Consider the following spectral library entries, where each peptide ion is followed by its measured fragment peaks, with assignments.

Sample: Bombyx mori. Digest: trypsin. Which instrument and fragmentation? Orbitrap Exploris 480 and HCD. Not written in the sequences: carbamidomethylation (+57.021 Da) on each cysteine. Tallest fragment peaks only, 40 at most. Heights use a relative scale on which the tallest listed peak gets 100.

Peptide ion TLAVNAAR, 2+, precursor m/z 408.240
86.097	16	imm L/I
101.071	10	?
104.053	28	?
110.071	99	?
120.081	13	?
127.087	22	?
129.102	30	?
143.118	9	?
147.113	7	?
155.082	32	?
158.093	5	y1-NH3
175.119	21	y1
187.144	95	a2
212.103	19	?
215.139	20	b2
253.093	17	?
284.173	9	?
292.155	7	?
300.667	10	?
302.664	16	?
306.153	6	?
314.665	12	?
324.131	8	?
327.673	6	?
336.185	7	?
363.664	15	?
372.177	15	?
400.162	7	?
431.237	15	y4
474.237	7	?
491.262	14	?
501.214	5	?
507.268	21	?
530.306	19	y5
601.342	72	y6
604.321	22	?
615.254	12	?
661.345	30	?
683.393	17	?
718.364	100	?
Confidence: 0.99